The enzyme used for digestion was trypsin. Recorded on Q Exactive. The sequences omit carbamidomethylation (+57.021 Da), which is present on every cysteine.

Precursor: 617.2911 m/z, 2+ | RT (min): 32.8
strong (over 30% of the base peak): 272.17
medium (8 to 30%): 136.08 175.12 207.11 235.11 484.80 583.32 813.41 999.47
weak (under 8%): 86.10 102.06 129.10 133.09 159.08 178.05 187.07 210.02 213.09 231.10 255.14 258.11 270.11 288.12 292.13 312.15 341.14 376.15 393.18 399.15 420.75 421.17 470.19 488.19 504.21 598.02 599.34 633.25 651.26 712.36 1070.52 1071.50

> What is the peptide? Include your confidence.
YAGETEPVDPR
Estimated confidence: 0.99
Other possibilities: none found

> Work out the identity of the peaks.
102.06 [imm. E], 136.08 [imm. Y], 159.08 [GE-CO internal], 175.12 [y1+], 187.07 [GE internal], 207.11 [a2+], 213.09 [DP internal], 231.10 [ET internal], 235.11 [b2+], 255.14 [y2-NH3+], 258.11 [AGE internal], 270.11 [GET-H2O internal], 272.17 [y2+], 288.12 [GET internal], 292.13 [b3+], 312.15 [PVD internal], 393.18 [a4+], 421.17 [b4+], 504.21 [b5-H2O+], 583.32 [y5+], 633.25 [b6-H2O+], 651.26 [b6+], 712.36 [y6+], 813.41 [y7+], 999.47 [y9+], 1070.52 [y10+]

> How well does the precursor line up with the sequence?
The computed m/z is 617.2909; the error is therefore +0.3 ppm.

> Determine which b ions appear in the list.
b2, b3, b4 and b6.